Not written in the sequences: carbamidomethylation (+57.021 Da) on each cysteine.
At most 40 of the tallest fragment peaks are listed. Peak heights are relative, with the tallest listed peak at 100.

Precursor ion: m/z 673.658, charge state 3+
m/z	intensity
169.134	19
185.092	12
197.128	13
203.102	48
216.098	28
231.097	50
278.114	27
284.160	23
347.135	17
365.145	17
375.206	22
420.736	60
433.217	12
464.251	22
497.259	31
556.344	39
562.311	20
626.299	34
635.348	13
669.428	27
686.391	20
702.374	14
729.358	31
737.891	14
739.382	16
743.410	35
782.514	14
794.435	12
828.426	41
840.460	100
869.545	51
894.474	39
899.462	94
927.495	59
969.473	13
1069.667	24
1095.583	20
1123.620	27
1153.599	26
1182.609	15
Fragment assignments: 828.426 y7-H2O+
Proposed peptide: MDIVHLM[Oxidation]ETSTEALQER (55%); or none of these (45%)
Probable co-eluting peptide: TEAEIAHIALETLEGHQR/3 at m/z 673.35, with 231.097 b2+; 497.259 y4+; 626.299 y5+; 739.382 y6+; 969.473 y8+; 1153.599 y10+

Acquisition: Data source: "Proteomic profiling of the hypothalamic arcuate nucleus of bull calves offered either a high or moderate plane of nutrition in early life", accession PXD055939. The origin of the sample is Bos taurus. Recorded for this sample: material: hypothalamic arcuate nucleus. The protease here was trypsin. MS2 spectra: HCD, acquired on Q Exactive HF.